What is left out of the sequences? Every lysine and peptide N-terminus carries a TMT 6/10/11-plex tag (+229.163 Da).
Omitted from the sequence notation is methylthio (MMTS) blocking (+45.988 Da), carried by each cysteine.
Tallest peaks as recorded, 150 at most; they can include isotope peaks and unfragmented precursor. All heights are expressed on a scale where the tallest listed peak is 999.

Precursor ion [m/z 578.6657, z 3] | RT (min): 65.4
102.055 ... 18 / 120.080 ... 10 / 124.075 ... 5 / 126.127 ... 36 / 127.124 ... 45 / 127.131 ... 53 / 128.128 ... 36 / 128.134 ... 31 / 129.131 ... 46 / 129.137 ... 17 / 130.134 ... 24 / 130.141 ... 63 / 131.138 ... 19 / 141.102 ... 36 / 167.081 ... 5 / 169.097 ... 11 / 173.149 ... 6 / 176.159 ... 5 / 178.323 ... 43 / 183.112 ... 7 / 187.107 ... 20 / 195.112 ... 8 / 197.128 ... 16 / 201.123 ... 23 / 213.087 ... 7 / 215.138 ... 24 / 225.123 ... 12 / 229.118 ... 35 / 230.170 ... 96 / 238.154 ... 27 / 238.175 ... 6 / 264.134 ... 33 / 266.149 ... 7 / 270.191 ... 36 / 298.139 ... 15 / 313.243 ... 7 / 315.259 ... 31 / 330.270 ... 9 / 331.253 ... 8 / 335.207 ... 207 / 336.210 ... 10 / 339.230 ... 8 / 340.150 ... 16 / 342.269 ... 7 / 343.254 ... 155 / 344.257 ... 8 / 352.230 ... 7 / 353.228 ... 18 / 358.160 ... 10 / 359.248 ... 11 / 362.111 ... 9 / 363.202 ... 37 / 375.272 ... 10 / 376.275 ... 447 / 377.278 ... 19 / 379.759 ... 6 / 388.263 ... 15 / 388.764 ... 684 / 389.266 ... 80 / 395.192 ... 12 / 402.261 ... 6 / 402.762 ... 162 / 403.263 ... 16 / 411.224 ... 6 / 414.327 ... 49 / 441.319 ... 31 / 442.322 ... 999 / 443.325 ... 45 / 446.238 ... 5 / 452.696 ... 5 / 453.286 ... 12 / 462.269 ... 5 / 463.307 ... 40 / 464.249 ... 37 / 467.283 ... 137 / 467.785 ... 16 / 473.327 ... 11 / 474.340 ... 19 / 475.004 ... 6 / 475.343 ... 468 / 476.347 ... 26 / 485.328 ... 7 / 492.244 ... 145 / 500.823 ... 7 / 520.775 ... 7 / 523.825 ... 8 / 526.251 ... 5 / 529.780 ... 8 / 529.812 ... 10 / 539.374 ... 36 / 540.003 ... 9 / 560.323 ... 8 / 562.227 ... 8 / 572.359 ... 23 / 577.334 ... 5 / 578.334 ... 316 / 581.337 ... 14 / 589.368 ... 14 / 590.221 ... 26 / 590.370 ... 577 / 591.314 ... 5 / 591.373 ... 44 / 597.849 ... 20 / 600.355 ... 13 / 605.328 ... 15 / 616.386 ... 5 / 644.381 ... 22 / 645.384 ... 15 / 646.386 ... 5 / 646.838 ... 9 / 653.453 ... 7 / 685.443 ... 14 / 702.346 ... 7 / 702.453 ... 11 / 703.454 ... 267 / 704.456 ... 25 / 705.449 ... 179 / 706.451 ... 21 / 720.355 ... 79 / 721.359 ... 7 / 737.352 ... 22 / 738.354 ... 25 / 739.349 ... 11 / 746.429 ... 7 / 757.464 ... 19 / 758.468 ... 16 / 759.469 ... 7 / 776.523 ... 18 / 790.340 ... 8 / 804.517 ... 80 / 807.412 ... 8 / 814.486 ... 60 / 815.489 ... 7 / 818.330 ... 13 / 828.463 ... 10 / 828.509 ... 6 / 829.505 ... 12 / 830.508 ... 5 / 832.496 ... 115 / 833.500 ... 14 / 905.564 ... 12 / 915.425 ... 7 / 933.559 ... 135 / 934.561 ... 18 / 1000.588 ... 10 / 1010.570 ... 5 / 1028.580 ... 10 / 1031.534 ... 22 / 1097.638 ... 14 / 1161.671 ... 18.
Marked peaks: y1 (376.275), y2 (475.343), y2^2 (238.175), y3 (590.370), y4 (703.454), y4^2 (352.230), y5 (832.496), y9^2 (646.838), b1 (343.254), b2 (442.322), b3 (539.374), b7 (1031.534), y1-NH3 (359.248), y3-H2O (572.359), y4-H2O (685.443), y5-H2O (814.486), y7-H3PO4 (1000.588), y8-H3PO4 (1097.638), y9-H3PO4^2 (597.849), b5-H3PO4 (705.449), b6-H3PO4 (804.517), b7-H3PO4 (933.559), b9-H3PO4 (1161.671), a1 (315.259), a2 (414.327), internal PP (195.112), internal VP (197.128), internal VE-CO (201.123), internal VE (229.118), internal ELD-H2O (340.150), internal ELD (358.160), internal PPS(+79.97) (362.111), internal PPS(+79.97)VE (590.221), Imm-E (102.055), intact tag (230.170), reporter (126.127), reporter (127.124), reporter (127.131), reporter (128.128), reporter (128.134), reporter (129.131), reporter (129.137), reporter (130.134), reporter (130.141), reporter (131.138), b1+i (344.257), y1+i (377.278), b2+i (443.325), y2+i (476.347), y3+i (591.373), y4+i (704.456), b5-H3PO4+i (706.451), y5-H2O+i (815.489), y5+i (833.500), b7-H3PO4+i (934.561)
Rank 1: LVPPS(+79.97)VELDVK, probability 0.99
Modifications: phosphorylation on S5
Formula: C71[13C]8H135N14[15N]2O24P
Precursor mass error: -1.7 ppm
Share of listed intensity explained: 61%
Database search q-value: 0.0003
Source protein: Titin (Ttn, A2ASS6)
Protein positions: 19294-19304
Neutral mass: 1732.975 Da

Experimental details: Taxonomy: Mus musculus. Experimental condition: strain: C57BL/6J; material: quadriceps muscle; extract: TiO2 phosphopeptide enrichment (acetyl-lysine flow-through); sex: female; mixed groups: young, aged, aged + Corylin, pooled reference. Digestion protease: trypsin. Instrument: Orbitrap Fusion Lumos.